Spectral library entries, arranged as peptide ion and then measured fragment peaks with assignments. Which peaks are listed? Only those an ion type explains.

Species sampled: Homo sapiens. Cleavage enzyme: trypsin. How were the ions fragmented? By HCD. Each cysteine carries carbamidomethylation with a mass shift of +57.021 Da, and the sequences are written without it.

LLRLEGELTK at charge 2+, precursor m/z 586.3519
129.101 100 "y1-H2O"
147.112 45 "y1"
248.159 26 "y2"
361.243 5 "y3"
383.274 4 "b3"
406.234 3 "b7^2+"
513.300 4 "b9^2+"
577.352 9 "parent-H2O^2+"
625.399 7 "b5"
682.420 6 "b6"
783.467 9 "a7"
789.429 3 "y7"
811.462 64 "b7"
896.551 15 "a8"
924.546 29 "b8"
928.510 4 "y8-NH3"
997.600 13 "a9"
1007.586 7 "b9-H2O"
1025.595 14 "b9"
Match probability: 99%